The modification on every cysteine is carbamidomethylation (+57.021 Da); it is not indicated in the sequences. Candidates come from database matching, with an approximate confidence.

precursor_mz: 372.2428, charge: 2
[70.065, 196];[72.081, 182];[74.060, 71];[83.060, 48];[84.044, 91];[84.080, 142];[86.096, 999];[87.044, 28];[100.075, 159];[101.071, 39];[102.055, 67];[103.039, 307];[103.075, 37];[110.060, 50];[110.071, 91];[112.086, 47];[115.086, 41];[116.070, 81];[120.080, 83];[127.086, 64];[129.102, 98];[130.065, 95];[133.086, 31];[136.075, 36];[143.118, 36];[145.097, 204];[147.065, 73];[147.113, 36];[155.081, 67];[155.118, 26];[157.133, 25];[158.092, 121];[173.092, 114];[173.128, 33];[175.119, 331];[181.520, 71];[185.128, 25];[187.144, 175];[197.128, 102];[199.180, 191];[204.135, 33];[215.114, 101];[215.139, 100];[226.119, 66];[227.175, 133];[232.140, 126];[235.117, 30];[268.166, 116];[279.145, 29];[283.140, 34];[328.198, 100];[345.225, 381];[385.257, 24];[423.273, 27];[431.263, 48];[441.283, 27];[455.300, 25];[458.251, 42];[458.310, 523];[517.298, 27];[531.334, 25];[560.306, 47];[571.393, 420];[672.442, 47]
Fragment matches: Imm-T 74.060; Imm-L/I 86.096; Imm-R-NH3 112.086; a2 145.097; b2-H2O 155.081; y1-NH3 158.092; b2 173.092; y1 175.119; int(TL-CO) 187.144; int(TL-H2O) 197.128; int(LL-CO) 199.180; y2-NH3 215.114; int(TL) 215.139; int(LL) 227.175; y2 232.140; b3-H2O 268.166; y3-NH3 328.198; y3 345.225; y4-NH3 441.283; y4 458.310; y5 571.393; y6 672.442
Possible peptides:
* ATLLLGR: 99%
Modified residues: none
Formula: C33H62N10O9
Error: +1.2 ppm
Intensity explained: 62%
Bond coverage: 6 of 6
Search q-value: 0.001
From protein: Cleavage and polyadenylation specificity factor subunit 2 (TGME49_219440, S8FZG0)
Position in protein: 1602-1608
Organism: Toxoplasma gondii
Observed mass: 742.471 Da

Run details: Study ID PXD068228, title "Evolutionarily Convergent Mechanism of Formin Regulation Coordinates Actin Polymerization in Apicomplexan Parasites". The sample derives from Toxoplasma gondii ME49. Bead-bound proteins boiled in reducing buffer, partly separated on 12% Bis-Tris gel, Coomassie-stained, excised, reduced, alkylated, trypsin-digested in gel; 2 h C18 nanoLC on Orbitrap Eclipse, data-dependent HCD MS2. Experimental condition: strain: ME49; extract: in-gel tryptic digest. Digestion protease: trypsin. Instrument | Orbitrap Eclipse.